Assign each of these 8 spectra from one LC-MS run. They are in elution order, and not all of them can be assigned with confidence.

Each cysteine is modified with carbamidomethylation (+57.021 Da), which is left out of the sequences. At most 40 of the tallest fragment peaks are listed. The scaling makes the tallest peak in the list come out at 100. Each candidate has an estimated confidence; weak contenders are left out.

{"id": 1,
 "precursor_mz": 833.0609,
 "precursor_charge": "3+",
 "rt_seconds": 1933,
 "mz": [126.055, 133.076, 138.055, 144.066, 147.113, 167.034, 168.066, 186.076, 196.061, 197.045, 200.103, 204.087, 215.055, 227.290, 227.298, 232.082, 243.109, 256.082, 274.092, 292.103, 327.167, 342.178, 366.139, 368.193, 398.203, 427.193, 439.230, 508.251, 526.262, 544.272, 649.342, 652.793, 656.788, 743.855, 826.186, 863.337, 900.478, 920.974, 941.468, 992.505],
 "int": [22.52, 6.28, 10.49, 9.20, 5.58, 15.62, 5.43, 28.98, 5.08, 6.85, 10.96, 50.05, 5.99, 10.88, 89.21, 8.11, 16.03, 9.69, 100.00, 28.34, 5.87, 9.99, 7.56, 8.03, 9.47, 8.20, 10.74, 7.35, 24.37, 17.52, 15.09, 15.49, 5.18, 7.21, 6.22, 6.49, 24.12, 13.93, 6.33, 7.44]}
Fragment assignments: none made
Top candidate: no reliable match

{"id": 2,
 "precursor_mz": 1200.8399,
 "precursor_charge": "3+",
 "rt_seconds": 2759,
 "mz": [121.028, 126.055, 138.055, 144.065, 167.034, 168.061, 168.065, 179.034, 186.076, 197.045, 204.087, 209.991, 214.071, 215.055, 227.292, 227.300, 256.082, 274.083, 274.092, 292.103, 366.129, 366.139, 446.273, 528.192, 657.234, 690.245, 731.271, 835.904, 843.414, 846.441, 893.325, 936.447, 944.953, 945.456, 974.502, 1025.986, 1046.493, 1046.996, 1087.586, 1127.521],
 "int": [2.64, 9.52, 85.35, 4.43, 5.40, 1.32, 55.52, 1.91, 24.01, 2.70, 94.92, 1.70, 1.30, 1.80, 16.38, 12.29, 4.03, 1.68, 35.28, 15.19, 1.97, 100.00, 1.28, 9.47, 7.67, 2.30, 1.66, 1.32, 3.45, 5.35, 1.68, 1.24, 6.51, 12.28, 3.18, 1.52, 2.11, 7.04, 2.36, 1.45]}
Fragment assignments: y4 (446.27), y8 (846.44), y9 (974.50), y10 (1087.59), HexNAc fragment (138.06), HexNAc fragment (144.07), HexNAc-2H2O (168.07), HexNAc-H2O (186.08), HexNAc (204.09), NeuAc-H2O (274.09), NeuAc (292.10), HexHexNAc (366.14), Hex2HexNAc (528.19), HexHexNAcNeuAc (657.23), Y0++ (843.41), Y1++ (944.95), Y2++ (1046.49), Y3++ (1127.52), Y1++ 13C (945.46), Y2++ 13C (1047.00)
Top candidate: FN[Glycan:HexNAc4Hex5NeuAc1]SSYLQGTNQITGR selected as M+1
Conf.: probable, 90%
Competing matches: none
Cleavages seen: 4 of 14

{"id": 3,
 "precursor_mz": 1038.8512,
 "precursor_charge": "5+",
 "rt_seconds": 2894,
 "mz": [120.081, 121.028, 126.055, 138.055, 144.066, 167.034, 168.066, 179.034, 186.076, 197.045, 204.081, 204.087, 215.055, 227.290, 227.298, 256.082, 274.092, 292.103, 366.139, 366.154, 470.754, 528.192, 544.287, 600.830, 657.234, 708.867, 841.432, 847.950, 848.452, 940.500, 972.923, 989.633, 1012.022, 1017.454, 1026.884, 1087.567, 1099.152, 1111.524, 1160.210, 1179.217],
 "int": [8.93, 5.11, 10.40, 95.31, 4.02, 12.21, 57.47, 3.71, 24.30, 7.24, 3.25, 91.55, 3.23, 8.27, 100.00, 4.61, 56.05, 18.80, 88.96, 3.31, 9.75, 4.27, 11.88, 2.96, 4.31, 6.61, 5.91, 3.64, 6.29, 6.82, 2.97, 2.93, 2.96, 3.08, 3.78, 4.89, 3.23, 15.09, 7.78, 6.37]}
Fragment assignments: none made
Top candidate: no confident match

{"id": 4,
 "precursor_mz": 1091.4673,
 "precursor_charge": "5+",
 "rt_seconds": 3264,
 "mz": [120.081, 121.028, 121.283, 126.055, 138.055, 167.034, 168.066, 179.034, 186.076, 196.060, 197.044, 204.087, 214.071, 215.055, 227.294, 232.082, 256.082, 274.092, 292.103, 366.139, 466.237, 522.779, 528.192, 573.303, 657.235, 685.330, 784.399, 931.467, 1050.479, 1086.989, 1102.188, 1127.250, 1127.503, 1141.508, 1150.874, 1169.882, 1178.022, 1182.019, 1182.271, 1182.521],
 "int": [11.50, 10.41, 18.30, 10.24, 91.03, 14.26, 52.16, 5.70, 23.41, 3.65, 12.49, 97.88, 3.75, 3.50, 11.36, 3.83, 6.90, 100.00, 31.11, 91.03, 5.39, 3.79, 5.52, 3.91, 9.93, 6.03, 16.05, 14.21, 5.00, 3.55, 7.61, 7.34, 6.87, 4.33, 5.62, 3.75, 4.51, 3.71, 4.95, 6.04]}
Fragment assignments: none made
Top candidate: unidentified

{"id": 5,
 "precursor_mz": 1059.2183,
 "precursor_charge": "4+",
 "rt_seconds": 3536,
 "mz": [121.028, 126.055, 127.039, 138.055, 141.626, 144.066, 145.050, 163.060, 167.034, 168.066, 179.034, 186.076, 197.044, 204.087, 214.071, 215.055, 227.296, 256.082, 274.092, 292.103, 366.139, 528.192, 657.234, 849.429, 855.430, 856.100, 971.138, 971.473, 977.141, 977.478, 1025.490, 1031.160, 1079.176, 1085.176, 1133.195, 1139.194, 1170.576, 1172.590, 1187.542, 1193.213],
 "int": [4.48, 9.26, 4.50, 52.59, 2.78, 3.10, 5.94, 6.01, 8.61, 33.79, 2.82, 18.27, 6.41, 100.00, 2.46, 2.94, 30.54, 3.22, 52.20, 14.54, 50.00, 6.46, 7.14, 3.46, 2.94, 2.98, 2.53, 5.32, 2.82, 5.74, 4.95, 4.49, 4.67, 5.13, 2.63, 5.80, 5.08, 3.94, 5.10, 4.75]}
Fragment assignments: none made
Top candidate: unassigned

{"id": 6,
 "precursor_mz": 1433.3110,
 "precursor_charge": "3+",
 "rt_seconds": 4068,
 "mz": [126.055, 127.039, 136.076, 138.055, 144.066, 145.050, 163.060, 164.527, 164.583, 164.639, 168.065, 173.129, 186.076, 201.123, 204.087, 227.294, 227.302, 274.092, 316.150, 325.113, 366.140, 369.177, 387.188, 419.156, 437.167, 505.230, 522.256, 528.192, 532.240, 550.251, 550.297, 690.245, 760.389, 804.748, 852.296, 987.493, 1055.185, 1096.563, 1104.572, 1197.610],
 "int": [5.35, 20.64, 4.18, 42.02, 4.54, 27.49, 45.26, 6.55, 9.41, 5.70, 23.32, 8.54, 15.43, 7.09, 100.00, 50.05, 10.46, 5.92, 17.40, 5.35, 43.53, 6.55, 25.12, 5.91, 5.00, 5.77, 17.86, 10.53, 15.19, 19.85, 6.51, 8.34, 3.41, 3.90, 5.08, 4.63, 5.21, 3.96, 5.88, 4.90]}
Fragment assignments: y4 (550.30), b2 (201.12), b3 (316.15), b4 (387.19), b5 (550.25), b7 (760.39), b4-H2O (369.18), b5-H2O (532.24), a2 (173.13), a5 (522.26), HexNAc fragment (138.06), HexNAc fragment (144.07), HexNAc-2H2O (168.07), HexNAc-H2O (186.08), HexNAc (204.09), HexHexNAc (366.14), Hex2HexNAc (528.19), Y1+++ (987.49), Y2+++ (1055.19), imm. Y (136.08)
Top candidate: SLDAYPILNQAQALENHTEVQFQK carrying about 1541 Da of N-glycan of unsettled composition
Conf.: probable, 90%
Competing matches: none

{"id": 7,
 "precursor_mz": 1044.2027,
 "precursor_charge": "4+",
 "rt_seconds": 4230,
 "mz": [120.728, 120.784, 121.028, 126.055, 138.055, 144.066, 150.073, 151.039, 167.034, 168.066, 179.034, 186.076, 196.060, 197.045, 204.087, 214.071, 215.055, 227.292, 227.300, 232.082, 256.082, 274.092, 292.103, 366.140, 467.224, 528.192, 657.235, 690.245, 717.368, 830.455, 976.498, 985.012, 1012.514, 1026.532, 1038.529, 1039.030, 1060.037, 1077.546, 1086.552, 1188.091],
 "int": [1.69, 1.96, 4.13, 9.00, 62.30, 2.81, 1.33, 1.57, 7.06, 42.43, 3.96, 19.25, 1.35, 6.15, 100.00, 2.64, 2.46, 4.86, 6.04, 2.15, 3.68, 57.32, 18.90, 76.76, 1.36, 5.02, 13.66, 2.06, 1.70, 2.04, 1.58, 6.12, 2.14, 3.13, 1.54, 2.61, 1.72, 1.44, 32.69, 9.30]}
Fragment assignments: b4 (467.22), b6 (717.37), b7 (830.46), HexNAc fragment (138.06), HexNAc fragment (144.07), HexNAc-2H2O (168.07), HexNAc-H2O (186.08), HexNAc (204.09), NeuAc-H2O (274.09), NeuAc (292.10), HexHexNAc (366.14), Hex2HexNAc (528.19), HexHexNAcNeuAc (657.24), Y0++ (985.01), Y1++ (1086.55), Y2++ (1188.09)
Top candidate: TIHDLHLFIENIDFN[Glycan:HexNAc4Hex5NeuAc2]K
Conf.: probable, 90%
Competing matches: none
Cleavages seen: 3 of 15

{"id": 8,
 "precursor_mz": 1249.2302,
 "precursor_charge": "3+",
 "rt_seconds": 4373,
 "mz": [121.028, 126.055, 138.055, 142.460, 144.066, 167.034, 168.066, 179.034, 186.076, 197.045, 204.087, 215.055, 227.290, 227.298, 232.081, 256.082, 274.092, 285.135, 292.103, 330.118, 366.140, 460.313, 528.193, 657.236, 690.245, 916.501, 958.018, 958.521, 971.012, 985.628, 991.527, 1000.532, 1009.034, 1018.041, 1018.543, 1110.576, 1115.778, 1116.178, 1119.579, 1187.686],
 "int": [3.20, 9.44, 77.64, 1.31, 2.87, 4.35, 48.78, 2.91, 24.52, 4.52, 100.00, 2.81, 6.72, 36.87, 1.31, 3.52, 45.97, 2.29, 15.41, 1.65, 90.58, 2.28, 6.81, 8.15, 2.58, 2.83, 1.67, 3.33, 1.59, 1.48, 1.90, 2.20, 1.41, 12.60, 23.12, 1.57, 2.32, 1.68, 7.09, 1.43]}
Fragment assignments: y4 (460.31), y9 (985.63), y11 (1187.69), b2 (285.14), HexNAc fragment (138.06), HexNAc fragment (144.07), HexNAc-2H2O (168.07), HexNAc-H2O (186.08), HexNAc (204.09), NeuAc-H2O (274.09), NeuAc (292.10), HexHexNAc (366.14), Hex2HexNAc (528.19), HexHexNAcNeuAc (657.24), Y0++ (916.50), Y1++ (1018.04), Y2++ (1119.58), Y1++ 13C (1018.54)
Top candidate: HFFN[Glycan:HexNAc4Hex5NeuAc1]VSDELALVTIVK
Conf.: probable, 90%
Competing matches: none
Cleavages seen: 4 of 15

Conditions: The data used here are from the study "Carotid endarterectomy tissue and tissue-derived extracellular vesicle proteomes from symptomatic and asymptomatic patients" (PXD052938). The sample originates from Homo sapiens. Protein cleavage by trypsin. How were the spectra acquired? On Orbitrap Exploris 480, using HCD.